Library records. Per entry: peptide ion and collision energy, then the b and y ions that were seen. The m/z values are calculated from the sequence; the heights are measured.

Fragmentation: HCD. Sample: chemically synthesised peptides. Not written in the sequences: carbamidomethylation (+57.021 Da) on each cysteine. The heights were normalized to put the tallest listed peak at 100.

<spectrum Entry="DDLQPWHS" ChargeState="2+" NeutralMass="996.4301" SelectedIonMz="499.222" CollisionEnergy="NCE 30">
<mz>231.0612 243.1088 263.6241 344.1452 429.1881 472.2038 526.2408 654.2994 767.3835 892.3948</mz>
<intensity>29.0 56.0 1.0 23.0 13.0 2.0 100.0 5.0 8.0 2.0</intensity>
<annotation>"b2" "y2" "y4²⁺" "b3" "y3" "b4" "y4" "y5" "y6" "b7"</annotation>
</spectrum>

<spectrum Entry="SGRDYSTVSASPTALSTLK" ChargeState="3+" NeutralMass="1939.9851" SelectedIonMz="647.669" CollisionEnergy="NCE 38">
<mz>145.0608 147.1128 260.1969 301.1619 361.2445 384.1696 415.7527 416.1888 448.2766 477.2198 556.2543 561.3607 579.2521 632.3978 666.2842 733.4454 767.3318 830.4982 866.4003 917.5302 953.4323 988.5673 1024.4694 1075.5994 1111.5015</mz>
<intensity>1.0 23.0 14.0 5.0 19.0 1.0 31.0 17.0 49.0 8.0 1.0 28.0 21.0 37.0 30.0 42.0 100.0 90.0 30.0 28.0 18.0 10.0 14.0 19.0 7.0</intensity>
<annotation>"b2" "y1" "y2" "b3" "y3" "b7²⁺" "y8²⁺" "b4" "y4" "b9²⁺" "b11²⁺" "y5" "b5" "y6" "b6" "y7" "b7" "y8" "b8" "y9" "b9" "y10" "b10" "y11" "b11"</annotation>
</spectrum>

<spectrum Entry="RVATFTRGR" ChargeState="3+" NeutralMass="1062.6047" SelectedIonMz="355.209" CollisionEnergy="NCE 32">
<mz>175.1190 232.1404 256.1768 327.2139 369.2063 404.7249 428.2616 445.2538 454.2591 575.3300 676.3777 737.4053</mz>
<intensity>85.4 56.2 27.1 64.6 16.7 55.2 81.2 11.5 100.0 24.0 18.8 10.4</intensity>
<annotation>"y1" "y2" "b2" "b3" "y6²⁺" "y7²⁺" "b4" "b8²⁺" "y8²⁺" "b5" "b6" "y6"</annotation>
</spectrum>

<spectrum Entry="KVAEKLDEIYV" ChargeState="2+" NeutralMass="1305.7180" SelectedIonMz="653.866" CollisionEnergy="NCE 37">
<mz>118.0863 228.1707 281.1496 299.2078 392.7318 428.2504 457.2531 556.3453 669.4294 784.4564 913.4989 1026.5830</mz>
<intensity>23.8 16.7 100.0 19.1 7.1 26.2 16.7 38.1 19.1 21.4 73.8 52.4</intensity>
<annotation>"y1" "b2" "y2" "b3" "b7²⁺" "b4" "b8²⁺" "b5" "b6" "b7" "b8" "b9"</annotation>
</spectrum>

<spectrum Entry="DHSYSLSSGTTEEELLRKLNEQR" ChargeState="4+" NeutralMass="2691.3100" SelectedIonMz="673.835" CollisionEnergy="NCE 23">
<mz>253.0931 605.9902 635.0009 664.0115 714.4019 778.9232 814.0820 829.4470 879.9709 908.4816 951.9976</mz>
<intensity>66.7 33.3 66.7 66.7 33.3 66.7 66.7 100.0 33.3 66.7 33.3</intensity>
<annotation>"b2" "y15³⁺" "y16³⁺" "y17³⁺" "y11²⁺" "y12²⁺" "y21³⁺" "y13²⁺" "y14²⁺" "y15²⁺" "y16²⁺"</annotation>
</spectrum>